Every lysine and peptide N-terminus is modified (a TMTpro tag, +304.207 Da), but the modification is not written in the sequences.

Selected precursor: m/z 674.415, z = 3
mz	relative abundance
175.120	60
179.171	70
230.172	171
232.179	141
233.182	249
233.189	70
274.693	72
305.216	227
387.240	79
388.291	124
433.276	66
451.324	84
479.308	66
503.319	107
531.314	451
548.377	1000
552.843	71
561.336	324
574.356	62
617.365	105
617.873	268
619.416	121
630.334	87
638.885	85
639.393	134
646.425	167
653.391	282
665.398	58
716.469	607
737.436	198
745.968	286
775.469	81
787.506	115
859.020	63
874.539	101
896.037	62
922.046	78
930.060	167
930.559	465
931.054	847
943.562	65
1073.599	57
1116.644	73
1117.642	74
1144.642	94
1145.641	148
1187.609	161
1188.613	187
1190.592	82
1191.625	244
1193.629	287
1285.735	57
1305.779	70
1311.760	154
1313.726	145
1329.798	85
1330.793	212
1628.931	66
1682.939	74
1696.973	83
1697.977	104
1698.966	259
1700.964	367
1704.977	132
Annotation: 274.69 y2++, 305.22 intact tag, 451.32 y1+, 503.32 a2+, 531.31 b2+, 548.38 y2+, 574.36 b5++, 617.87 b6++, 619.42 y3+, 653.39 b7++, 716.47 y4+, 737.44 b9++, 745.97 y9++, 775.47 int PSKSA, 787.51 y5+, 874.54 y6+, 1305.78 b7+
Putative peptide: PEPSKSAPAPK, 99%
PTMs: only the fixed ones
Monoisotopic mass: 2020.2139 Da
Matched intensity: 37%
From protein: Histone H2B type 1-B (H2bc3, Q64475)
Position in protein: 2-12
Residues the ladder does not order: P1-E2, P3-K5

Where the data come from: The sample analysed here came from Mus musculus. Experimental condition: run type: fraction series; material: hippocampus; fraction: 1. The proteins had been digested by trypsin. The measurements used Orbitrap Exploris 480 as the mass spectrometer and HCD for fragmentation.